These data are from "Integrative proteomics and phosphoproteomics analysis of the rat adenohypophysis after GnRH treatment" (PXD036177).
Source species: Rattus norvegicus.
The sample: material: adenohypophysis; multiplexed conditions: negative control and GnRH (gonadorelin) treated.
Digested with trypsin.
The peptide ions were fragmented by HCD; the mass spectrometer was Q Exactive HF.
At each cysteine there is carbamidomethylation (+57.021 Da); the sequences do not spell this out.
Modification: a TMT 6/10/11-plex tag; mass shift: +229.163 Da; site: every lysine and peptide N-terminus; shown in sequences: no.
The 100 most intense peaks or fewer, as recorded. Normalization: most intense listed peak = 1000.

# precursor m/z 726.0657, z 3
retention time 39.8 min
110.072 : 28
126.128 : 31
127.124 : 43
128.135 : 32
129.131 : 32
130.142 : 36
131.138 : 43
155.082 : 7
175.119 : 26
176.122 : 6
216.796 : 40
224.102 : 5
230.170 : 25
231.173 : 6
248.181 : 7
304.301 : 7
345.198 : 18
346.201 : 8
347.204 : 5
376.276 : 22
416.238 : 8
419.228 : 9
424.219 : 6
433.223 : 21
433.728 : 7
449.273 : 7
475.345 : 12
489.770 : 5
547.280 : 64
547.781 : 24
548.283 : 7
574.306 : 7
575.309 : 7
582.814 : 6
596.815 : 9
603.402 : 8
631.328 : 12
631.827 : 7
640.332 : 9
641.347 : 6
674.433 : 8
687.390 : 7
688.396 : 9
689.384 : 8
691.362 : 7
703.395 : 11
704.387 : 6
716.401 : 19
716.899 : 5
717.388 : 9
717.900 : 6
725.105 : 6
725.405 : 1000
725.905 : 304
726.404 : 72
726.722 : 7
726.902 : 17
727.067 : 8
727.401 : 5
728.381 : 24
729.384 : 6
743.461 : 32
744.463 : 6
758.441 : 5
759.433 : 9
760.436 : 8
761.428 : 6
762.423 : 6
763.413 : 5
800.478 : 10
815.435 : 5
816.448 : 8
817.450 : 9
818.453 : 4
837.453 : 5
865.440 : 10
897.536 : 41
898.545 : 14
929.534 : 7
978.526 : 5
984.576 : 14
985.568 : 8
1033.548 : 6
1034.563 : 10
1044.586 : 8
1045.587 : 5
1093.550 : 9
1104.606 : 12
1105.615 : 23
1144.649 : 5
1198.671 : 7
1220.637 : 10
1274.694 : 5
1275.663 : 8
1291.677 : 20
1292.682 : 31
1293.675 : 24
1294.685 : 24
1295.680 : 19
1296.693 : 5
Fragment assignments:
- y1+, 376.276
- y2+, 475.345
- y3+, 603.402
- y4+, 674.433
- y5+, 743.461
- y6+, 800.478
- y7+, 897.536
- y7++, 449.273
- y8+, 984.576
- y10+, 1198.671
- b3+, 641.347
- b4+, 728.381
- b5+, 865.440
- b5++, 433.223
- b6+, 978.526
- b6++, 489.770
- b7+, 1093.550
- b7++, 547.280
- b8++, 596.815
- b9++, 640.332
- y12-NH3++, 716.401
- b5-H2O++, 424.219
- b9-H2O++, 631.328
- PG internal, 155.082
- PGS[Dehydrated] internal, 224.102
- immonium H, 110.072
- intact tag, 230.170
- reporter, 126.128
- reporter, 127.124
- reporter, 128.135
- reporter, 129.131
- reporter, 130.142
- reporter, 131.138
- intact tag iso1, 231.173
- b5++ iso1, 433.728
- b7++ iso1, 547.781
- b7++ iso2, 548.283
- b9-H2O++ iso1, 631.827
- y12-NH3++ iso1, 716.899
- b4+ iso1, 729.384
- y5+ iso1, 744.463
- y7+ iso1, 898.545
Best match: TYFSHIDVSPGS[Dehydrated]AQVK
Reliability: probable
Modified residues: dehydration on S12
Calculated mass: 2175.1730 Da
Precursor error: +1.0 ppm
Matched intensity: 27%
Cleavages seen: 13 of 15
Residues whose order the peaks leave open: T1-F3